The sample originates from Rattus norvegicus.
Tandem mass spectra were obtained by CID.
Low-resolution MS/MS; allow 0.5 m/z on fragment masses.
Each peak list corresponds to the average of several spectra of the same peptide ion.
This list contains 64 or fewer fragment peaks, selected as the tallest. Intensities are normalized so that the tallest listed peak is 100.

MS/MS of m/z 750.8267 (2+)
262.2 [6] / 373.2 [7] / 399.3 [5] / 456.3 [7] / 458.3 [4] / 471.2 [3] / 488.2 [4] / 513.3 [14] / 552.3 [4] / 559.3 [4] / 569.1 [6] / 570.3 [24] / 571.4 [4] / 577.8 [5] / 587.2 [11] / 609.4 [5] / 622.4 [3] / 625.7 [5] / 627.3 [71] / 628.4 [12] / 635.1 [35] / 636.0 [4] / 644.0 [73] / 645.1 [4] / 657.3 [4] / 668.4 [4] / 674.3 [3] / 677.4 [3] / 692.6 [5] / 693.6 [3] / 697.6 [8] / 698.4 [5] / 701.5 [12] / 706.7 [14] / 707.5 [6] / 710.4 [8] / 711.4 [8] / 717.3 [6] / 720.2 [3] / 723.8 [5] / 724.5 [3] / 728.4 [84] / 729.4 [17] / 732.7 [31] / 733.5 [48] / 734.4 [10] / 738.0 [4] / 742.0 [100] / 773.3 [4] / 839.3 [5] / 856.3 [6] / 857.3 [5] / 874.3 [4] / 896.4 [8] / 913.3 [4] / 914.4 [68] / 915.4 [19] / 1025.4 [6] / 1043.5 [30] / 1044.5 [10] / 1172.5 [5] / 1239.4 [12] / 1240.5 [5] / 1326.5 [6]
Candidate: VDNEEWTGGGGHSR, probability 0.99
Modified residues: none | Formula: C61H89N21O24 | Calculated mass: 1499.6389 Da | Backbone bonds with an ion: 13 of 13 | Protein: Secretogranin-1 (Chgb, O35314) | Protein positions: 117-130
Assigned peaks:
262.2 [6] = y2 / 373.2 [7] = ? / 399.3 [5] = y3 / 456.3 [7] = y4 / 458.3 [4] = b4 / 471.2 [3] = ? / 488.2 [4] = ? / 513.3 [14] = y5 / 552.3 [4] = y6-H2O / 559.3 [4] = a5 / 569.1 [6] = ? / 570.3 [24] = y6 / 571.4 [4] = y6 M+1 / 577.8 [5] = ? / 587.2 [11] = b5 / 609.4 [5] = y7-H2O / 622.4 [3] = ? / 625.7 [5] = ? / 627.3 [71] = y7 / 628.4 [12] = y7 M+1 / 635.1 [35] = ? / 636.0 [4] = ? / 644.0 [73] = y12++ / 645.1 [4] = ? / 657.3 [4] = ? / 668.4 [4] = ? / 674.3 [3] = ? / 677.4 [3] = ? / 692.6 [5] = ? / 693.6 [3] = ? / 697.6 [8] = ? / 698.4 [5] = ? / 701.5 [12] = y13++ / 706.7 [14] = ? / 707.5 [6] = ? / 710.4 [8] = y8-H2O / 711.4 [8] = y8-NH3 / 717.3 [6] = ? / 720.2 [3] = ? / 723.8 [5] = ? / 724.5 [3] = ? / 728.4 [84] = y8 / 729.4 [17] = y8 M+1 / 732.7 [31] = ? / 733.5 [48] = ? / 734.4 [10] = ? / 738.0 [4] = ? / 742.0 [100] = precursor-H2O++ / 773.3 [4] = b6 / 839.3 [5] = ? / 856.3 [6] = b7-H2O / 857.3 [5] = ? / 874.3 [4] = b7 / 896.4 [8] = y9-H2O / 913.3 [4] = b8-H2O / 914.4 [68] = y9 / 915.4 [19] = y9 M+1 / 1025.4 [6] = y10-H2O / 1043.5 [30] = y10 / 1044.5 [10] = y10 M+1 / 1172.5 [5] = y11 / 1239.4 [12] = b12 / 1240.5 [5] = b12 M+1 / 1326.5 [6] = b13